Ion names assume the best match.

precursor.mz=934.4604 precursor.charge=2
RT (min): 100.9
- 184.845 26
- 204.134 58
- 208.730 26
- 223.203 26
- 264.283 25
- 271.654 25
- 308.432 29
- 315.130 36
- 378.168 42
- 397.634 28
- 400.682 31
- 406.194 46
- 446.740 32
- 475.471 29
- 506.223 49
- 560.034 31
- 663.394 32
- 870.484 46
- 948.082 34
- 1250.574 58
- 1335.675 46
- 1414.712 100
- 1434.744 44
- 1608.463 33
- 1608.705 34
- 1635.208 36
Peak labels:
| m/z | ion |
|---|---|
| 204.134 | y2 |
| 406.194 | y4 |
| 315.130 | b3 |
| 1250.574 | b11 |
Proposed peptide: AENPRGELGYYIVSDGK
Match probability: 90%
Calculated mass: 1866.9112 Da
Error: -2.6 ppm
Matched intensity: 20%
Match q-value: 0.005
Protein match: NADH-quinone oxidoreductase subunit D (nuoD, Q8KEC0)
Residues: 336-352
Species: Chlorobaculum tepidum
Precursor neutral mass: 1866.906 Da

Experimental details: Source organism: Chlorobaculum tepidum TLS. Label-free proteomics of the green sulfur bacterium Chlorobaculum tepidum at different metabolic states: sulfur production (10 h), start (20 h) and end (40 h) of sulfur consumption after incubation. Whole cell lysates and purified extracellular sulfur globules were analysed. Sample details: material: whole cell lysate; time: 20 hours post incubation. Enzyme used for proteolysis: trypsin. Note that fragmentation was by HCD.